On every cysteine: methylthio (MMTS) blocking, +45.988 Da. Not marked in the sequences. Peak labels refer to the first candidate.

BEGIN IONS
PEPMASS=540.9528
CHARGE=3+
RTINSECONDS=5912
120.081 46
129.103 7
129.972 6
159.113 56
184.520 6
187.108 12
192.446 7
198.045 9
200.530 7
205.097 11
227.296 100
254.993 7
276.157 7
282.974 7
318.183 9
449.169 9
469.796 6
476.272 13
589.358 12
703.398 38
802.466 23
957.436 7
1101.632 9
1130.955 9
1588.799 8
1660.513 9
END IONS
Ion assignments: 159.11 = a2 | 120.08 = imm F | 703.40 = y6 | 802.47 = y7 | 476.27 = y4 | 187.11 = b2 | 589.36 = y5 | 205.10 = int(FG) | 449.17 = int(FGED) | 1101.63 = y10 | 129.10 = y1-18 | 276.16 = y2
Best candidate: SVFGEDALVNLSIEK
P(correct): 99%
Other possibilities: none
PTMs: none | Formula: C72H117N17O25 | Calculated mass: 1619.8407 Da | Matched intensity: 55% | Organism: Arabidopsis thaliana

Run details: The analysed material came from Arabidopsis thaliana. Recorded for this sample: strain: Col-0; material: seedlings, 7-day-old; extract: streptavidin pull-down of biotinylated proteins, on-bead trypsin digest. Proteolytic enzyme: trypsin. Instrument: Orbitrap Exploris 480; fragmentation: HCD.